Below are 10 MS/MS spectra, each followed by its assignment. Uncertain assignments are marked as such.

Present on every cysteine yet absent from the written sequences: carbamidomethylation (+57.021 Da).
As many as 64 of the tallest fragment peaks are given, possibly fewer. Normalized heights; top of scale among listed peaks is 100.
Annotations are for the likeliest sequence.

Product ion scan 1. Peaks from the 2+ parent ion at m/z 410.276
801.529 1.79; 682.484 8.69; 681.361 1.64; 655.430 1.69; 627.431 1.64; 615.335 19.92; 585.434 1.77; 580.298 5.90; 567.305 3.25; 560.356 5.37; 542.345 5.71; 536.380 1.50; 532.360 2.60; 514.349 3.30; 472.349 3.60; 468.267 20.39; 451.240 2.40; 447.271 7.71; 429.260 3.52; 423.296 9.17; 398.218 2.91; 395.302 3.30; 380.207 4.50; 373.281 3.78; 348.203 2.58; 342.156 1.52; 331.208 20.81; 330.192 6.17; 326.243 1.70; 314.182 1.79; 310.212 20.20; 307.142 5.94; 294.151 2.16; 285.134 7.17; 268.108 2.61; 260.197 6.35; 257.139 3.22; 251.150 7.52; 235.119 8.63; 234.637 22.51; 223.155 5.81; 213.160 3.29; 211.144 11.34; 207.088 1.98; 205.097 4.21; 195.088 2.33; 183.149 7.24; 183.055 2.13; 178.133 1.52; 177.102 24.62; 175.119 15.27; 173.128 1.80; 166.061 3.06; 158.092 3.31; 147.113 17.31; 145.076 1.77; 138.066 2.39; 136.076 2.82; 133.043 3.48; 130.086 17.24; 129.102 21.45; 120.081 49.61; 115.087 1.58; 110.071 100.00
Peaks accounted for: 110.071 immonium H, 129.102 y1-H2O, 310.212 int PIV, 147.113 y1, 130.086 y1-NH3, 423.296 int PIVI, 682.484 y6, 235.119 b2, 447.271 b4, 260.197 y2, 330.192 b3-H2O, 542.345 b5-H2O, 560.356 b5, 373.281 y3, 472.349 y4, 429.260 b4-H2O, 532.360 a5, 348.203 b3, 585.434 y5, 326.243 int IVI, 655.430 b6-H2O, 536.380 int PIVIL
Peptide: HPIVILK, fairly high, 95%

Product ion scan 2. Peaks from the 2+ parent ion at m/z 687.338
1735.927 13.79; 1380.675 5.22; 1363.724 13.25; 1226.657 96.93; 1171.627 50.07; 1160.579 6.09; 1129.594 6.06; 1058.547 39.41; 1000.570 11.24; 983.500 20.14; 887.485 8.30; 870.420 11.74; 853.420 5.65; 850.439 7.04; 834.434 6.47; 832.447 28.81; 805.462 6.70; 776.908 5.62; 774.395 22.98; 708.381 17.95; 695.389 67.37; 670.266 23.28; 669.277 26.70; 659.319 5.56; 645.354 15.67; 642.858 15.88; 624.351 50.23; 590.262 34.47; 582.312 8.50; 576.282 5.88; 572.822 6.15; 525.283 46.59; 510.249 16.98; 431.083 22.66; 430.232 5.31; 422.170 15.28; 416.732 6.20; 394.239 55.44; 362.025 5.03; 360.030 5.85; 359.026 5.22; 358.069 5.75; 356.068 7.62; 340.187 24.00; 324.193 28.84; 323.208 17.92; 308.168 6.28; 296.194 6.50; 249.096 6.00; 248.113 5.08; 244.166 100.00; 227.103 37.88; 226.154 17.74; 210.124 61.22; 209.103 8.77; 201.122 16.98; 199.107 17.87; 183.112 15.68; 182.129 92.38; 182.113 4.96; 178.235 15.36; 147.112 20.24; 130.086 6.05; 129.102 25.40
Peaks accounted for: no ion series assigned
Peptide: unidentified

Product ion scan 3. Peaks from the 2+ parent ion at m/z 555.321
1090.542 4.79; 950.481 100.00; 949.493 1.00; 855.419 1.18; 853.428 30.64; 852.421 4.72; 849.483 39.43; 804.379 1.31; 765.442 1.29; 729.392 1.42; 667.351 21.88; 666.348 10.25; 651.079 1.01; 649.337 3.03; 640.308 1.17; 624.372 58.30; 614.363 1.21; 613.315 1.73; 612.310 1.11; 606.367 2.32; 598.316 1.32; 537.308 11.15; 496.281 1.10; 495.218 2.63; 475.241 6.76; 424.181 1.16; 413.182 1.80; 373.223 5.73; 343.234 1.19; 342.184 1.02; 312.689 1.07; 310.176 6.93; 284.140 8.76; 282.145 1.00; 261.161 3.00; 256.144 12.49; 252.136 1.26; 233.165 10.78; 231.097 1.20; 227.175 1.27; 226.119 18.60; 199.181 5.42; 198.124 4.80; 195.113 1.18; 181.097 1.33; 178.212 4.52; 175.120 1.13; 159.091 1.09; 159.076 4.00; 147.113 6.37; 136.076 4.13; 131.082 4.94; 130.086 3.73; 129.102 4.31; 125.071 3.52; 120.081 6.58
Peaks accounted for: 624.372 y6, 849.483 y8, 233.165 a2, 120.081 immonium F, 147.113 y1, 129.102 y1-H2O, 130.086 y1-NH3, 261.161 b2, 606.367 y6-H2O, 343.234 y3, 312.689 y6++, 282.145 int PPS
Peptide: LFPQPPSPVK, low, 45%

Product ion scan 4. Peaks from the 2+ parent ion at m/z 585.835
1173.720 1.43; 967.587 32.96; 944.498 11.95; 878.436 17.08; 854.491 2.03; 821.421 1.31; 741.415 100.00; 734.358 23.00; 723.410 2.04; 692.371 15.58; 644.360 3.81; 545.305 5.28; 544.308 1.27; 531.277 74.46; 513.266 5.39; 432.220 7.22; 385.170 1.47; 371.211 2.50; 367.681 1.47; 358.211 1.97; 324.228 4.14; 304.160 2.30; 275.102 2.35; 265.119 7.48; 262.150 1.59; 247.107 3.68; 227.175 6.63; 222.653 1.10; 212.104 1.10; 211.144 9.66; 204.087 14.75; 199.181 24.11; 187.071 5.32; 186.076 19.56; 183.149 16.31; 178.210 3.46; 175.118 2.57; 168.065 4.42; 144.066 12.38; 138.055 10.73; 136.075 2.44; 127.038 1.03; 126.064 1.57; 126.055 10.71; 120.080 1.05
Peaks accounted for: no ion series assigned
Peptide: unknown

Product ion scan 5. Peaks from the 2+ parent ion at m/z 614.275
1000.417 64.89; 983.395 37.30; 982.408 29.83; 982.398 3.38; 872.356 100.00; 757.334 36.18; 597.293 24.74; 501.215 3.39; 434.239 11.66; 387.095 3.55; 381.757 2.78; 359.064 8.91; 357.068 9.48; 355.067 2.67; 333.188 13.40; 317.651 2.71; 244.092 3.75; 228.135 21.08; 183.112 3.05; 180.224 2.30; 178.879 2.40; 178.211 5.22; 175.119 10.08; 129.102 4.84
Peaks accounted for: no ion series assigned
Peptide: none found

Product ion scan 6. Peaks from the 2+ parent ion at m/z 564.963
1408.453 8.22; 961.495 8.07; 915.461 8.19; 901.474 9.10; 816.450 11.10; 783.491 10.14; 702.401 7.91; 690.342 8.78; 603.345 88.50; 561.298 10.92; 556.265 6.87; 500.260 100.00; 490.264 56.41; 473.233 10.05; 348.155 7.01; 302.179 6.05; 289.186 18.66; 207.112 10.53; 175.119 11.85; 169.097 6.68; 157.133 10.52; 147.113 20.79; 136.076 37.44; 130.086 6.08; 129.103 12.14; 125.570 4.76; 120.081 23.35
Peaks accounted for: no ion series assigned
Peptide: no confident match

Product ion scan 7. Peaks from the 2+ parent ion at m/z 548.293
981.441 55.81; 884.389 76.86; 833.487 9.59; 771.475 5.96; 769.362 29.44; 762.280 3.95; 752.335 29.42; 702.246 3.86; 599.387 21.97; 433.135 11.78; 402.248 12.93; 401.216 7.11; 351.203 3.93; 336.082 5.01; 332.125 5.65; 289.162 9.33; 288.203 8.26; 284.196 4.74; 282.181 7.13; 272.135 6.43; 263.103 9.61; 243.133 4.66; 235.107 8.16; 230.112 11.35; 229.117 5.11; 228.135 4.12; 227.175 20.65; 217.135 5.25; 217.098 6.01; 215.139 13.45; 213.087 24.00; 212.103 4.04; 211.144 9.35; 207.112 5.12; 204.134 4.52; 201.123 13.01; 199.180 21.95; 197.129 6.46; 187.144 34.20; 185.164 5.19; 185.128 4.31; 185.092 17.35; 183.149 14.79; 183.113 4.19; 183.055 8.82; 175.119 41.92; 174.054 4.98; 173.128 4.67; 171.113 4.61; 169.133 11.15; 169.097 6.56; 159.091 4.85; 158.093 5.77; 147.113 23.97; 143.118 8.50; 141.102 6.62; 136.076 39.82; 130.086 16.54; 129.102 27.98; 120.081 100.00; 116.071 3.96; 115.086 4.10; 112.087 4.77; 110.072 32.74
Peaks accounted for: 120.081 immonium F, 175.119 y1, 599.387 y5, 263.103 b2, 833.487 y7, 235.107 a2, 158.093 y1-NH3, 332.125 b3-H2O, 112.087 immonium R-NH3
Peptide: FDSFPLLTR, very low, 35%

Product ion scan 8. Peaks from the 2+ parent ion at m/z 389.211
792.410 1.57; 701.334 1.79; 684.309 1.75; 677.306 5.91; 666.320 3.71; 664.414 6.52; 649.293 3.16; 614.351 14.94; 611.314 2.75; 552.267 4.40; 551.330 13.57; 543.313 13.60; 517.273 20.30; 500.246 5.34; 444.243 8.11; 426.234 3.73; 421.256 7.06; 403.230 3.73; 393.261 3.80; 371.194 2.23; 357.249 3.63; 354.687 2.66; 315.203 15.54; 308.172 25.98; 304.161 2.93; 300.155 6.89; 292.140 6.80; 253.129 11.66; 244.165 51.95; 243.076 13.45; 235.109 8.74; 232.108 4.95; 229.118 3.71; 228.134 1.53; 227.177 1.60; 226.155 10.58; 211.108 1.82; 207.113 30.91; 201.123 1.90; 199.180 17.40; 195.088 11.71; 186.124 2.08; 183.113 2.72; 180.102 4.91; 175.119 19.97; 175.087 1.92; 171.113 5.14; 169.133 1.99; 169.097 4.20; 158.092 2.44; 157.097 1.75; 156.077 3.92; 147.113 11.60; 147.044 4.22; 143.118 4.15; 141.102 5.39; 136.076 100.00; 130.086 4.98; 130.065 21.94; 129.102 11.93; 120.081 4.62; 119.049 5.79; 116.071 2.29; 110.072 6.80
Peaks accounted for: 136.076 immonium Y, 244.165 y2, 207.113 a2, 315.203 y3, 614.351 y6, 543.313 y5, 129.102 y1-H2O, 147.113 y1, 226.155 y2-H2O, 235.109 b2, 444.243 y4, 300.155 int AVE, 141.102 int AP-CO, 171.113 int AV, 130.086 y1-NH3, 169.097 int AP, 143.118 int AV-CO, 426.234 y4-H2O, 229.118 int VE, 371.194 int AVEA, 201.123 int VE-CO, 211.108 int VE-H2O
Peptide: YAVEAPK, fairly high, 95%

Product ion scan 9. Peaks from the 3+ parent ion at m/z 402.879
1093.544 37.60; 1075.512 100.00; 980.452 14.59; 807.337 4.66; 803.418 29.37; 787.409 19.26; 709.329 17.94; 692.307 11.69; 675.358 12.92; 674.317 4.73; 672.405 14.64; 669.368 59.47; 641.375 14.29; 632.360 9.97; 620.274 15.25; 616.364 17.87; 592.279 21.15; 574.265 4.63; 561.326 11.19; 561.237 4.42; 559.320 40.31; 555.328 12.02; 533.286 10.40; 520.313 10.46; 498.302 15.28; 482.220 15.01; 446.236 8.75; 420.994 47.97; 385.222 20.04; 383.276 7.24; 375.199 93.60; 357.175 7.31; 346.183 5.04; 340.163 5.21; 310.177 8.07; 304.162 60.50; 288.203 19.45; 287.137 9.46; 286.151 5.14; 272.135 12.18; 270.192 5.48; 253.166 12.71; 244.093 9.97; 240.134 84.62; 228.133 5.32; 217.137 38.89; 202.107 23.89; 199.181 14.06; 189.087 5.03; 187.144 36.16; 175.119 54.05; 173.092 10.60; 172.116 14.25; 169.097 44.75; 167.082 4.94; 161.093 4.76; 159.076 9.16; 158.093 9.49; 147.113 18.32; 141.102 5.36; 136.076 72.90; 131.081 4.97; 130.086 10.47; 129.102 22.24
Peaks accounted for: 375.199 y3, 304.162 y2, 175.119 y1, 1093.544 y10, 632.360 b6, 158.093 y1-NH3, 287.137 y2-NH3, 446.236 y4, 286.151 y2-H2O
Peptide: LFRGTGEAAER, fairly high, 85%

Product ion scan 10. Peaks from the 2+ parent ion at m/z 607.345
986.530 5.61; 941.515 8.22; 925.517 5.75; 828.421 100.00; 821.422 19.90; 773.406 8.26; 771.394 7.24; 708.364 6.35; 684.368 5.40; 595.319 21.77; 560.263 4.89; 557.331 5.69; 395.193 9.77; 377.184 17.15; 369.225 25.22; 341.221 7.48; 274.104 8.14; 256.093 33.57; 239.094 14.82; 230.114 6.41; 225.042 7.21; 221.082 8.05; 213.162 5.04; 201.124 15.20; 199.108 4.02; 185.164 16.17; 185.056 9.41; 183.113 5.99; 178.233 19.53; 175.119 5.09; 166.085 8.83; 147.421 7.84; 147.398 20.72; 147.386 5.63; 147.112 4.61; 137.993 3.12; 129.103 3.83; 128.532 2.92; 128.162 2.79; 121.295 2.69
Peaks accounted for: no ion series assigned
Peptide: no reliable match

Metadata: Species listed for the study: Spodoptera frugiperda and Trichoplusia ni. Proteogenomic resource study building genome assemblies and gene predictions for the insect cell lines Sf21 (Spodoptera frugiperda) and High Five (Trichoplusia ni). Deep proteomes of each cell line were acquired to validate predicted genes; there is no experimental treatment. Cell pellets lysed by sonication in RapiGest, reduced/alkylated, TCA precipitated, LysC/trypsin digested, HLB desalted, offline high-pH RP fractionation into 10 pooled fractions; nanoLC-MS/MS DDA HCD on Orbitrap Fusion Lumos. The peptides come from proteins digested with trypsin. Where isotope peaks gave a fragment's charge, it was converted to its singly charged m/z.